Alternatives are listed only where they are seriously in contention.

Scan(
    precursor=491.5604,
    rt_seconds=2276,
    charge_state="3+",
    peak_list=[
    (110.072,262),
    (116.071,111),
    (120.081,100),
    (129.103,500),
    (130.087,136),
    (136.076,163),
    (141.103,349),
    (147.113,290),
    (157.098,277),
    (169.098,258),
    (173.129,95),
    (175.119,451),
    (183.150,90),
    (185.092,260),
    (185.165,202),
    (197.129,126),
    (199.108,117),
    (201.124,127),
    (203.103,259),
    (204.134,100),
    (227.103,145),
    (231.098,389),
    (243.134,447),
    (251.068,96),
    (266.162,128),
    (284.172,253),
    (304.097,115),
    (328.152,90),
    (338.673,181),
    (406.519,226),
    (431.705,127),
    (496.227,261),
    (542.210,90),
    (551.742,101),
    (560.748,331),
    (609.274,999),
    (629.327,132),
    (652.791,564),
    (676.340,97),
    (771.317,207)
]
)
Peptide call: APSPEEADEESRR
Reliability: 0.99
Modified residues: none | Mass error: +3.7 ppm | Matched intensity: 52% | Neutral mass: 1471.659 Da
Identified fragments: a2 141.103, int(PS-CO) 157.098, b2 169.098, y1 175.119, int(PS) 185.092, int(PE-CO) 199.108, int(PE) 227.103, y5 2+ 338.673, y10 3+ 406.519, y7 2+ 431.705, y8 2+ 496.227, int(PEEAD) 542.210, y9-H2O 2+ 551.742, y9 2+ 560.748, y10 2+ 609.274, y11 2+ 652.791, y5 676.340

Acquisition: Enzyme used for proteolysis: trypsin. Spectra from Q Exactive, fragmentation method HCD.